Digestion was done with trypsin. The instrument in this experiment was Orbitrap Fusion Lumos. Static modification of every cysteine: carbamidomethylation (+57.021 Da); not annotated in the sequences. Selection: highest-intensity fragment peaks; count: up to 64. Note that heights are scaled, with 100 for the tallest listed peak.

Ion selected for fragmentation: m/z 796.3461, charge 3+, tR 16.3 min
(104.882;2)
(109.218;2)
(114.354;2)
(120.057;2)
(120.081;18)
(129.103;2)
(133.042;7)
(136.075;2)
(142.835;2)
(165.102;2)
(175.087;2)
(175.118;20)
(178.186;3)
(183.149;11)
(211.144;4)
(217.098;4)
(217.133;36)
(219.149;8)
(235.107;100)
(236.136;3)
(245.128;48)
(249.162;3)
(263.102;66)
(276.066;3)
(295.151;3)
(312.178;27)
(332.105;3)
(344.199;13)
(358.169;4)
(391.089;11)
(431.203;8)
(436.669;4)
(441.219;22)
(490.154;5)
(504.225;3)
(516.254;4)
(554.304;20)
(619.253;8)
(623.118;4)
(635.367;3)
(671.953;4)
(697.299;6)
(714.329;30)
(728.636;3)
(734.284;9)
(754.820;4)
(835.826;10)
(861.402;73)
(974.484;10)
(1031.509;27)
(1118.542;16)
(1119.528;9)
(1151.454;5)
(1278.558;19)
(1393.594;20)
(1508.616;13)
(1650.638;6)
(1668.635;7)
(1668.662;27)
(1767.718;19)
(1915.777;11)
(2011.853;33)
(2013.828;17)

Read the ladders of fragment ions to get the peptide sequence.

The precursor has m/z 796.3461 and charge 3+, which gives a neutral mass of 2386.016 Da.

Series: y; read from: C-terminus; start: water plus a proton (19.018):
y1 175.118: +156.100 = R
y2 312.178: +137.060 = H
y3 441.219: +129.041 = E
y4 554.304: +113.085 = L/I
y5 714.329: +160.025 = C(+57.02)
y6 861.402: +147.073 = F
y7 974.484: +113.082 = L/I
y8 1031.509: +57.025 = G
y9 1118.542: +87.033 = S
y10 1278.558: +160.016 = C(+57.02)
y11 1393.594: +115.036 = D
y12 1508.616: +115.022 = D
y13 1668.662: +160.046 = C(+57.02)
y14 1767.718: +99.056 = V
y16 2011.853: +244.135 = a gap that fits F + P, or L/I + M (order open)
From the end of the y ladder to the whole peptide (MH+): 375.17 = residues not identified by this step

These singly charged ions give only part of the sequence: [375.17][244.135]VCDDCSGLFCLEHR. Mass does not tell L from I, so L stands for either.

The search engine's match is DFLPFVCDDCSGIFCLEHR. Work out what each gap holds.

Gap 375.17 -> DFL (375.179)
Gap 244.135 -> PF (244.121)
Its calculated mass is 2386.018 Da, and the precursor gives 2386.016.

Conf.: very high
Fragment matches: 175.118 (y1+), 312.178 (y2+), 441.219 (y3+), 554.304 (y4+), 714.329 (y5+), 861.402 (y6+), 431.203 (y6++), 974.484 (y7+), 1031.509 (y8+), 516.254 (y8++), 1118.542 (y9+), 1278.558 (y10+), 1393.594 (y11+), 697.299 (y11++), 1508.616 (y12+), 754.820 (y12++), 1668.662 (y13+), 1767.718 (y14+), 2011.853 (y16+), 263.102 (b2+), 295.151 (y2-NH3+), 1650.638 (y13-H2O+), 235.107 (a2+), 183.149 (int(LP-CO)), 211.144 (int(LP)), 217.133 (int(PF-CO)), 245.128 (int(PF)), 276.066 (int(CD)), 344.199 (int(PFV)), 391.089 (int(CDD)), 504.225 (int(PFVC)), 619.253 (int(PFVCD)), 734.284 (int(PFVCDD)), 120.081 (imm(F)), 133.042 (imm(C(cam)))